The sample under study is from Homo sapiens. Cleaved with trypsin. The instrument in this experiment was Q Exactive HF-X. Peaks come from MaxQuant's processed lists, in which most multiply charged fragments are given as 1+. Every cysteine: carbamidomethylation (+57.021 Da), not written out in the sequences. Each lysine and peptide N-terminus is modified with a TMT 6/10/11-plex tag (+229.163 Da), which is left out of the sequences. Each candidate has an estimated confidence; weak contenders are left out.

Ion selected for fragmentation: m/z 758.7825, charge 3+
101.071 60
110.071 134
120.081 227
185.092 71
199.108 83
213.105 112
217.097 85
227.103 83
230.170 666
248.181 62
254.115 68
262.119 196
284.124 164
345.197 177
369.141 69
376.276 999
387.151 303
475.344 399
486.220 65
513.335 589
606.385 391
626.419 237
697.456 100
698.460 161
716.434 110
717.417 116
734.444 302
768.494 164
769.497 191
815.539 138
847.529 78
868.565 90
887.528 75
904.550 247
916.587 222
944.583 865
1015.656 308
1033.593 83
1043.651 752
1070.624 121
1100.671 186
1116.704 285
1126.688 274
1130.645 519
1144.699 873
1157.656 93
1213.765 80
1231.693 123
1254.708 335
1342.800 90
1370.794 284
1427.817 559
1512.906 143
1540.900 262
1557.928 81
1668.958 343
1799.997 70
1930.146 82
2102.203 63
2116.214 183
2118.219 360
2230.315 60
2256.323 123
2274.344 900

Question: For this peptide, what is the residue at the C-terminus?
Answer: Lysine (K)

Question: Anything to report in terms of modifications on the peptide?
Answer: The answer is no.

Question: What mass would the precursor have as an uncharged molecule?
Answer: Mass (neutral) 2273.326 Da, computed as (m/z − 1.00728) × 3.

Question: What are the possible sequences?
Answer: {"DLKEVTPEGLQMVK": "very strong, 99%"}

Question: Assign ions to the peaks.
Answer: 101.071 is imm(Q), 199.108 is internal TP, 227.103 is internal PE, 230.170 is tag ion, 284.124 is internal PEG, 345.197 is b1, 376.276 is y1, 475.344 is y2, 606.385 is y3, 716.434 is y4-H2O, 717.417 is y4-NH3, 734.444 is y4, 815.539 is b3, 847.529 is y5, 887.528 is y6-NH3, 904.550 is y6, 916.587 is a4, 944.583 is b4, 1015.656 is a5, 1033.593 is y7, 1043.651 is b5, 1116.704 is a6, 1126.688 is b6-H2O, 1130.645 is y8, 1144.699 is b6, 1231.693 is y9, 1342.800 is a8, 1370.794 is b8, 1427.817 is b9, 1512.906 is a10, 1540.900 is b10, 1668.958 is b11, 1799.997 is b12, 1930.146 is y13, 2274.344 is prec

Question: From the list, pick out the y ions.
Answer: y1, y2, y3, y4, y5, y6, y7, y8, y9 and y13.

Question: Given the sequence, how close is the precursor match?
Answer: theoretical_mz=758.7831; error=-0.7 ppm.

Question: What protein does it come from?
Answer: Bifunctional phosphoribosylaminoimidazole carboxylase/phosphoribosylaminoimidazole succinocarboxamide synthetase (PAICS, P22234), residues 233 to 246.

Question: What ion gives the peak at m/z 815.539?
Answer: The annotation at m/z 815.539 is b3, which stands for the first 3 residues (DLK), charge 1+.